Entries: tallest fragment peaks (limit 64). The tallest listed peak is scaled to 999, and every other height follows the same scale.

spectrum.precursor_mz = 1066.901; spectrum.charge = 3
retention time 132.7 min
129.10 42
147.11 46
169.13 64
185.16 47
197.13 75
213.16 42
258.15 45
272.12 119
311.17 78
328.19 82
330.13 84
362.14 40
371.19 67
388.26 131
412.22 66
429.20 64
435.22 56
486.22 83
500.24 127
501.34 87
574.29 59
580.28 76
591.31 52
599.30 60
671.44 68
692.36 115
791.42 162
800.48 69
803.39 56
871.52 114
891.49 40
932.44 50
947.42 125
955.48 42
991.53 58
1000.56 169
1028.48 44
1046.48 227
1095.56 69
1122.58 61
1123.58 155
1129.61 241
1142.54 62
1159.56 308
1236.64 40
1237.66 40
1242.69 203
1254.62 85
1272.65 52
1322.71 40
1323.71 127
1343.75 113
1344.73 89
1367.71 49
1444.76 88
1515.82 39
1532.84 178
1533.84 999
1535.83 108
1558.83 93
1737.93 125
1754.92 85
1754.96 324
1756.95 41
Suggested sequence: IVDVM[+15.9949]TQENLITAPVNTTLEEAEK[+42.0106]ILQK
Match probability: 90%
Calculated mass: 3197.6741 Da | Intensity explained: 53% | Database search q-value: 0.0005 | Residues whose order the peaks leave open: I1-V2, V4-M5, T6-Q7, T12-A13, P14-V15, L26-Q27
Annotated peaks: 147.11 [y1]; 388.26 [y3]; 501.34 [y4]; 671.44 [y5]; 800.48 [y6]; 871.52 [y7]; 1000.56 [y8]; 1129.61 [y9]; 1242.69 [y10]; 1343.75 [y11]; 1558.83 [y13]; 1754.96 [y15]; 213.16 [b2]; 328.19 [b3]; 574.29 [b5]; 803.39 [b7]; 932.44 [b8]; 1046.48 [b9]; 1159.56 [b10]; 1272.65 [b11]; 1754.92 [b16]; 129.10 [y1-H2O]; 258.15 [y2-NH3]; 1737.93 [y15-NH3]; 1028.48 [b9-H2O]; 1095.56 [b10-CH4SO]; 1142.54 [b10-NH3]; 185.16 [a2]; 169.13 [internal PV-CO]; 197.13 [internal PV]; 311.17 [internal PVN]; 330.13 [internal EEA]; 362.14 [internal DVM[+15.9949]]; 371.19 [internal AEK[+42.0106]]; 412.22 [internal PVNT]; 500.24 [internal EAEK[+42.0106]]

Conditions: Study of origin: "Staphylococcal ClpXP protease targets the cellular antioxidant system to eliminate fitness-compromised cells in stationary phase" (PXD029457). Sampled organism(s): Staphylococcus aureus. The study asks how Staphylococcus aureus maintains population fitness in stationary phase after growth with excess glucose, proposing that acetate-induced protein damage triggers ClpXP-dependent cell death by degrading antioxidant capacity. Proteomes of a clpP mutant and wild type were compared in stationary phase, with three biological replicates per group. Proteins were cut into peptides with trypsin. Analysis was carried out on Orbitrap Fusion Lumos.